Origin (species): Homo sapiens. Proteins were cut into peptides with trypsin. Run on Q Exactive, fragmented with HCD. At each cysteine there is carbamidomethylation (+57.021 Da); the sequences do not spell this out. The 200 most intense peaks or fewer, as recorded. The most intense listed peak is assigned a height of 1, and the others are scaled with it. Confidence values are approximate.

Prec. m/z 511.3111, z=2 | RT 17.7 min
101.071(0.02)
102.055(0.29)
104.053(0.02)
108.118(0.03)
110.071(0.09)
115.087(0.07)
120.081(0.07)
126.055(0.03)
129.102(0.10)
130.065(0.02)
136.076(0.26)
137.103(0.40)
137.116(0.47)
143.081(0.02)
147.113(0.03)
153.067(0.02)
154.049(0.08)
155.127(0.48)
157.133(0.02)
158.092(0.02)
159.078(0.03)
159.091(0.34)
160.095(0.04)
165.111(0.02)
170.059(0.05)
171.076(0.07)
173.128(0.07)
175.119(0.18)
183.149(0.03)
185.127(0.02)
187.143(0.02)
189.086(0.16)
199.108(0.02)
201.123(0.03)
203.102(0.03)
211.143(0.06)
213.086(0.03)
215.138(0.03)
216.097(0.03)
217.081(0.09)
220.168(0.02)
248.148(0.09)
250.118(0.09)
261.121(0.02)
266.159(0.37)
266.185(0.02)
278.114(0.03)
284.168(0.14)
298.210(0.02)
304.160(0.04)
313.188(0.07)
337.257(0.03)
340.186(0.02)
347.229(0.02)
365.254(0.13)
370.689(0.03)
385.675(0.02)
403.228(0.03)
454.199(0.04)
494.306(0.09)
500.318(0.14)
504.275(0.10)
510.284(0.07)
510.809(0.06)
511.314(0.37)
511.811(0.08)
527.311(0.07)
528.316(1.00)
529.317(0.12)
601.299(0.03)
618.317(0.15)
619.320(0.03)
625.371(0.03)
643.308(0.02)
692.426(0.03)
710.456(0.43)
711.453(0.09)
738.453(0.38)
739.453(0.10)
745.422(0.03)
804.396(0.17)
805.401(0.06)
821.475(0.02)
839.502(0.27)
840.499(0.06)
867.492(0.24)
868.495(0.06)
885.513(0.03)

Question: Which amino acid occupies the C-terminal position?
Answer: Residue: lysine (K).

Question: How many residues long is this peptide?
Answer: 8 amino acid residues.

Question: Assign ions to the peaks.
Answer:
m/z 155.127: y1
m/z 284.168: y2
m/z 494.306: y4
m/z 266.185: b2
m/z 365.254: b3
m/z 528.316: b4
m/z 625.371: b5
m/z 313.188: b5++
m/z 738.453: b6
m/z 867.492: b7
m/z 137.116: y1-H2O
m/z 266.159: y2-H2O
m/z 337.257: a3
m/z 500.318: a4
m/z 710.456: a6
m/z 839.502: a7
m/z 511.314: prec++
m/z 340.186: int. PLE
m/z 102.055: E immonium
m/z 136.076: Y immonium
m/z 511.811: prec++ isotope
m/z 529.317: b4 isotope
m/z 739.453: b6 isotope
m/z 840.499: a7 isotope
m/z 868.495: b7 isotope

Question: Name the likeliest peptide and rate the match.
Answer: R(+10.01)VVYPLEK(+8.01) (high)

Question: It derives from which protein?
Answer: H/ACA ribonucleoprotein complex subunit DKC1 (DKC1, O60832), residues 284 to 291.